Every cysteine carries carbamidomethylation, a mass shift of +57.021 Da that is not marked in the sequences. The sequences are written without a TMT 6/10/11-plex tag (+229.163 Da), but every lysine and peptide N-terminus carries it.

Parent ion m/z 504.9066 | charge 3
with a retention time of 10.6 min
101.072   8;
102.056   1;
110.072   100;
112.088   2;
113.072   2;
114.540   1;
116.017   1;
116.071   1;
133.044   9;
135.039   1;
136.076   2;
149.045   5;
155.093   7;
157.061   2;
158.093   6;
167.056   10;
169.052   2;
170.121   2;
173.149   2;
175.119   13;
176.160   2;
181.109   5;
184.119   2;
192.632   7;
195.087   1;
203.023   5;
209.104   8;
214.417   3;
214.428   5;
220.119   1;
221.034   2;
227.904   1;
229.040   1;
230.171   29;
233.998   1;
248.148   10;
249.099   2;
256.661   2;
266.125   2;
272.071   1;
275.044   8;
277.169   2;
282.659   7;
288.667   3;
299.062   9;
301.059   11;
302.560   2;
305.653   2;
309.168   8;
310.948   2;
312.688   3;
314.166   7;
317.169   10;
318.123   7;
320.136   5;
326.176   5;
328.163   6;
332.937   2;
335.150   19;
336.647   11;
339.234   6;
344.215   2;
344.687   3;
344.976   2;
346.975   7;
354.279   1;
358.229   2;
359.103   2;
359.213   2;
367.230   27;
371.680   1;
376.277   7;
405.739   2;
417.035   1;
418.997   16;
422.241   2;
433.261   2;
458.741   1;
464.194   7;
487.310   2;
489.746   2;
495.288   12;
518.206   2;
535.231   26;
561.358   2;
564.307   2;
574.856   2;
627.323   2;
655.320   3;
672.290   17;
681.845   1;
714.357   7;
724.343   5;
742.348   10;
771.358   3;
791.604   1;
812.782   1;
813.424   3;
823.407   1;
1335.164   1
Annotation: 175.119 y1; 335.150 y2; 464.194 y3; 535.231 y4; 672.290 y5; 336.647 y5^2+; 771.358 y6; 367.230 b1; 184.119 b1^2+; 495.288 b2; 248.148 b2^2+; 655.320 b3; 328.163 b3^2+; 742.348 b4; 371.680 b4^2+; 489.746 b6^2+; 158.093 y1-17; 318.123 y2-17; 518.206 y4-17; 724.343 b4-18; 823.407 b5-18; 339.234 a1; 627.323 a3; 714.357 a4; 181.109 internal HA-28; 209.104 internal HA; 101.072 Q immonium; 102.056 E immonium; 110.072 H immonium; 112.088 R-17 immonium; 133.044 C(cam) immonium; 230.171 intact tag
Candidates, best first:
1) HQCSVHAECR (firm)
Modified residues: only the fixed ones
Elemental formula: C57[13C]4H98N21[15N]O19S2
Calculated monoisotopic mass: 1511.6925 Da
Mass error: +3.6 ppm
Explained intensity: 61%
Bonds covered: 9 of 9
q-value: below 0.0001
Source protein: Nidogen-1 (Nid1, P10493)
Residues: 393-402
Order not fixed by the main ion series: none

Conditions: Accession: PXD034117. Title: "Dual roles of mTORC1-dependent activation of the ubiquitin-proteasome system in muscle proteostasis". Organism of origin: Mus musculus. Sample details: material: skeletal muscle. Peptides were generated by digestion with trypsin. Acquisition instrument: Q Exactive HF.